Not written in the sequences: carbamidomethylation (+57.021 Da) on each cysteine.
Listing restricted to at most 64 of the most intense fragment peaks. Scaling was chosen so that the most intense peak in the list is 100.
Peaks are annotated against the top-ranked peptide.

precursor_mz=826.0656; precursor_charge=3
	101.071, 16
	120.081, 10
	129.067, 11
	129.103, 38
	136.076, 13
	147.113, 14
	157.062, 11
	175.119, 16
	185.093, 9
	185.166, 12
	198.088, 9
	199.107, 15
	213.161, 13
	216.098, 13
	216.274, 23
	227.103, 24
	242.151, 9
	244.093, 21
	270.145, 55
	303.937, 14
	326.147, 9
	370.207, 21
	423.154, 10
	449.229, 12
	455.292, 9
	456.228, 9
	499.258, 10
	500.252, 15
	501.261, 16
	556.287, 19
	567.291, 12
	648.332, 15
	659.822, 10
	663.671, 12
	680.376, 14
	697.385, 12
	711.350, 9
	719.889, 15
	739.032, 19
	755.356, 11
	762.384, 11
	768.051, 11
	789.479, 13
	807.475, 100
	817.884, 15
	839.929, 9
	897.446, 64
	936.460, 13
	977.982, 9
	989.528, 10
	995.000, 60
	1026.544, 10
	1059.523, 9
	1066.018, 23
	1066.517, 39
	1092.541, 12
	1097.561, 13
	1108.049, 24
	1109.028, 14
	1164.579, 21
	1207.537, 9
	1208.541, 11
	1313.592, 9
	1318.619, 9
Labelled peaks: y1 +R 175.12 | y7 897.45 | y7²⁺ 449.23 | y10 +WDD 1313.59 | y16²⁺ 995.00 | y17²⁺ +E 1059.52 | y18²⁺ +P 1108.05 | y18³⁺ 739.03 | y19³⁺ +S 768.05 | b2-H2O 157.06 | b3-H2O 244.09 | imm(Y) 136.08
Ranked matches:
1. SSSPEPVTHLKWDDPYYDIAR (0.90)
Intensity explained: 24%; Cleavages seen: 7 of 20; Protein match: Rho GTPase-activating protein 1 (Arhgap1, Q5FWK3); Protein positions: 49-69; Measured neutral mass: 2475.175 Da

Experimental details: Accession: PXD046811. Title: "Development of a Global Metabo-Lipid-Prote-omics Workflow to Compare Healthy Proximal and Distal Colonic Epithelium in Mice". In terms of species, the sample is from Mus musculus. Experimental condition: genotype: wild type; health: healthy. Digest: trypsin. Instrument = Q Exactive HF-X; fragmentation = HCD.